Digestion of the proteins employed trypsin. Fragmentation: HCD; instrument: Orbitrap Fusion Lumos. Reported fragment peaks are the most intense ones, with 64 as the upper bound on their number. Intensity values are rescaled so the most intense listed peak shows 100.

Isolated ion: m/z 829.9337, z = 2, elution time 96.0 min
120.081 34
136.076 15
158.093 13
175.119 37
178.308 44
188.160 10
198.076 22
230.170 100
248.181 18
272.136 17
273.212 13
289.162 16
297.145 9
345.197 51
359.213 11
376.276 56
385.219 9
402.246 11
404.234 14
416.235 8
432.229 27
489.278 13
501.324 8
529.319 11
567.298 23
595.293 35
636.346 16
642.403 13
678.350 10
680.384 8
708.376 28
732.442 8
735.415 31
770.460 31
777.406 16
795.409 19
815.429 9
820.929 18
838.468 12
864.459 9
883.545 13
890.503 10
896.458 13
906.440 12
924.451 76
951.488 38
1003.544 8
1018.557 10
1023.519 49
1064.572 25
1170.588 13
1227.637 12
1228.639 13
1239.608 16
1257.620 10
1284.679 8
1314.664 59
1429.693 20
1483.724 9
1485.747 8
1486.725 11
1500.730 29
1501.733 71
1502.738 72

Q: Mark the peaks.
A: y1 (175.12); y3 (289.16); y4 (402.25); y5 (489.28); y6 (636.35); y7 (735.42); y8 (864.46); y9 (951.49); y10 (1064.57); y11 (1227.64); y12 (1314.66); b1 (345.20); b2 (432.23); b3 (595.29); b4 (708.38); b5 (795.41); b6 (924.45); b7 (1023.52); b8 (1170.59); b9 (1257.62); y1-NH3 (158.09); y3-NH3 (272.14); y4-NH3 (385.22); b6-H2O (906.44); b9-H2O (1239.61); a2 (404.23); a3 (567.30); a4 (680.38); a6 (896.46); p-H2O²⁺ (820.93); F immonium (120.08); Y immonium (136.08); intact tag (230.17); y11+i (1228.64)

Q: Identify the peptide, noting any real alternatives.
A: (tmt)-N(deam)SYLSEVFSIGGR
Reliability: 0.99

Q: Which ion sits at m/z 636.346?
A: m/z 636.346 is assigned as y6, that is, the last 6 residues (FSIGGR), charge 1+.